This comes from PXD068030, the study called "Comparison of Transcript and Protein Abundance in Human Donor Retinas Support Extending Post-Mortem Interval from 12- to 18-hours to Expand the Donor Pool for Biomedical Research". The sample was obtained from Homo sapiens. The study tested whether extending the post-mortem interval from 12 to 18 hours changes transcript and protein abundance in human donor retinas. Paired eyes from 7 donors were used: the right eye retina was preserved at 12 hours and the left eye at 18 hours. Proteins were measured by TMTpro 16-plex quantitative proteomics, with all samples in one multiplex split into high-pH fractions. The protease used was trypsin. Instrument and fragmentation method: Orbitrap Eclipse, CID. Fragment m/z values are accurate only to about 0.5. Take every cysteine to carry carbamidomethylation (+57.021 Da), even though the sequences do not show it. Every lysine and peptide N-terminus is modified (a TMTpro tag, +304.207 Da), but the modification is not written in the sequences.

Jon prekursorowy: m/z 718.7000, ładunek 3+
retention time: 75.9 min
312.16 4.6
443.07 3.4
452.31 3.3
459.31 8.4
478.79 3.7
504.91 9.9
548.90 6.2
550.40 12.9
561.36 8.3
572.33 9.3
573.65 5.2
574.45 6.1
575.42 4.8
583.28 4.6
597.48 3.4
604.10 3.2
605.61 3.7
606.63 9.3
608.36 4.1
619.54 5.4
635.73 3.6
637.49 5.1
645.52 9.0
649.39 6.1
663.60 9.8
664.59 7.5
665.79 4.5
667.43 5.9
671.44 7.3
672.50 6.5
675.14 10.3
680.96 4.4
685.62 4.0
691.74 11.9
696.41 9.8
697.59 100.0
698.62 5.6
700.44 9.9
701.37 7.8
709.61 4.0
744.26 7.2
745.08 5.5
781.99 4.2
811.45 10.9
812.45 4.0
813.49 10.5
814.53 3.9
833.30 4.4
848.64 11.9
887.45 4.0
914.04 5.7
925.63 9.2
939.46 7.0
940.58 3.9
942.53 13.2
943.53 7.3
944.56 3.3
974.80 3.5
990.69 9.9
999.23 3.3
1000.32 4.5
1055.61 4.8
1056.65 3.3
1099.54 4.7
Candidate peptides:
1. M(ox)MLDQCLELQLFHR - fair
2. MM(ox)LDQCLELQLFHR - speculative
Positional isomers that this scan does not fully resolve.
Organism: Homo sapiens
Fragment matches (first sequence):
y2 312.16
b1 452.31
y3 459.31
b6²⁺ 550.40
y4 572.33
b2 583.28
b7²⁺ 606.63
y9²⁺ 608.36
y10-H2O²⁺ 663.60
b8²⁺ 671.44
b3 696.41
y5 700.44
b4 811.45
b4 13C 812.45
y6 813.49
y6 13C 814.53
b11²⁺ 848.64
b5 939.46
b5 13C 940.58
y7 942.53
y7 13C 943.53
b13²⁺ 990.69
y8 1055.61
y8 13C 1056.65
b6 1099.54